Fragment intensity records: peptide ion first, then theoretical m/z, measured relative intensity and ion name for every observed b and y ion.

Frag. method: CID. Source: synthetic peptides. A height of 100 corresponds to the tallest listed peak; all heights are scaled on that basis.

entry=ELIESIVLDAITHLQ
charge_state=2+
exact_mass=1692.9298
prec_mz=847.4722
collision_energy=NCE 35
# Peak m/z,RelativeIntensity,assignment
797.415,100,y7
910.499,64,y8
1009.568,57,y9
611.351,38,y5
784.445,35,b7
774.438,27,b14 2+
897.529,18,b8
498.267,17,y4
1083.593,17,b10
685.377,14,b6
1196.677,13,b11
1209.684,13,y11
682.388,12,y6
726.409,11,y13 2+
1122.652,11,y10
717.896,10,b13 2+
782.951,10,y14 2+
485.261,7,b4
1547.868,7,b14
397.219,6,y3
572.293,5,b5
669.867,5,y12 2+
1338.726,5,y12
1012.556,4,b9
1297.725,4,b12
1434.784,4,b13
243.134,3,b2
356.218,3,b3
455.753,2,y8 2+
1451.810,2,y13
260.160,1,y2
561.830,1,y10 2+
605.346,1,y11 2+

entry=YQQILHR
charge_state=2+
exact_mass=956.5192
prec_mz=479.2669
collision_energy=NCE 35
# Peak m/z,RelativeIntensity,assignment
666.405,100,y5
292.129,40,b2
425.262,37,y3
538.346,30,y4
312.178,20,y2
420.188,16,b3
783.415,15,b6
175.119,13,y1
397.735,12,y6 2+
533.272,11,b4
646.356,6,b5
333.706,3,y5 2+
392.211,3,b6 2+
794.463,1,y6

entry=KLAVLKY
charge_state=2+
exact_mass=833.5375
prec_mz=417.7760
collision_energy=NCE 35
# Peak m/z,RelativeIntensity,assignment
706.450,100,y6
593.366,94,y5
653.471,89,b6
525.376,74,b5
182.081,66,y1
242.186,31,b2
310.176,23,y2
327.239,14,b6 2+
313.223,11,b3
412.292,11,b4
522.329,11,y4
423.260,9,y3
297.186,3,y5 2+

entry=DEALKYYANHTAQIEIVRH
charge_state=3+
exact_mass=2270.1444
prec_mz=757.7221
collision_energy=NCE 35
# Peak m/z,RelativeIntensity,assignment
857.937,100,y14 2+
653.373,76,y5
1058.545,66,b18 2+
921.984,63,y15 2+
965.553,52,y8
316.114,42,b3
894.516,35,y7
603.283,34,b10 2+
720.356,33,b6
524.330,26,y4
766.457,26,y6
776.405,26,y13 2+
689.325,24,b12 2+
245.077,23,b2
1066.600,23,y9
429.198,20,b4
694.873,20,y12 2+
809.897,19,b14 2+
978.526,17,y16 2+
1068.500,15,b9
659.355,13,y11 2+
1014.045,12,y17 2+
411.246,10,y3
533.804,10,y9 2+
602.333,9,y10 2+
930.960,9,b16 2+
980.494,9,b17 2+
883.420,8,b7
312.178,7,y2
954.457,7,b8
1205.559,7,b10
557.293,6,b5
534.753,3,b9 2+
1078.566,3,y18 2+
327.190,2,y5 2+
442.213,2,b7 2+
447.761,2,y7 2+
483.280,2,y8 2+
477.732,1,b8 2+
1203.659,1,y10
1317.702,1,y11

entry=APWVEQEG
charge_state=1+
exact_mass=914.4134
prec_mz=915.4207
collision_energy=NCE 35
# Peak m/z,RelativeIntensity,assignment
840.389,100,b7
711.346,47,b6
583.287,31,b5
454.245,17,b4
355.176,10,b3
747.331,10,y6
561.251,8,y5
844.384,6,y7
462.183,2,y4
333.140,1,y3

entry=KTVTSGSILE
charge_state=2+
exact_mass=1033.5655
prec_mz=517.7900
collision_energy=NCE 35
# Peak m/z,RelativeIntensity,assignment
887.520,100,b9
774.436,77,b8
261.145,39,y2
430.266,33,b4
444.263,32,b9 2+
706.362,15,y7
605.314,11,y6
329.218,10,b3
148.060,9,y1
374.229,9,y3
661.352,9,b7
387.721,6,b8 2+
461.261,5,y4
574.320,4,b6
805.430,3,y8
906.478,3,y9
230.150,1,b2

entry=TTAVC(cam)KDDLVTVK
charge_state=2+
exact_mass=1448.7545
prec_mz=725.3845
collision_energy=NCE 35
# Peak m/z,RelativeIntensity,assignment
1077.561,100,y9
624.337,99,y11 2+
917.530,44,y8
789.435,43,y7
559.381,40,y5
891.388,40,b8
539.284,33,y9 2+
588.818,31,y10 2+
674.408,31,y6
1103.540,30,b10
347.229,26,y3
1176.629,23,y10
1204.588,17,b11
1004.472,16,b9
1303.656,16,b12
1247.666,15,y11
776.361,14,b7
661.334,11,b6
274.140,10,b3
373.208,9,b4
446.297,8,y4
602.798,8,b11 2+
246.181,7,y2
533.239,5,b5
502.740,4,b9 2+
552.274,2,b10 2+
652.332,2,b12 2+
331.171,1,b6 2+
395.221,1,y7 2+
459.269,1,y8 2+

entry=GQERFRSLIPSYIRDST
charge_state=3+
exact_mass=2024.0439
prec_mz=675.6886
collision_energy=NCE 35
# Peak m/z,RelativeIntensity,assignment
938.458,100,y8
636.346,63,b11 2+
717.878,44,b12 2+
774.401,28,b6
487.762,24,b8 2+
544.304,24,b9 2+
387.704,20,b6 2+
469.733,20,y8 2+
841.405,19,y7
704.383,17,y12 2+
754.373,17,y6
777.917,15,y13 2+
431.220,11,b7 2+
953.500,11,b16 2+
471.231,9,b4
582.817,7,y10 2+
591.310,7,y5
592.830,7,b10 2+
618.299,7,b5
920.489,7,y15 2+
478.226,6,y4
626.333,6,y11 2+
1051.542,6,y9
1164.626,6,y10
1251.658,6,y11
526.275,4,y9 2+
861.433,4,b7
852.471,2,b14 2+

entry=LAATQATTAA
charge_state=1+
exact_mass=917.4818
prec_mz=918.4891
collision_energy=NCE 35
# Peak m/z,RelativeIntensity,assignment
829.441,100,b9
758.404,35,b8
657.357,13,b7
556.309,12,b6
485.272,6,b5
562.283,4,y6
663.331,3,y7
734.368,3,y8
357.213,1,b4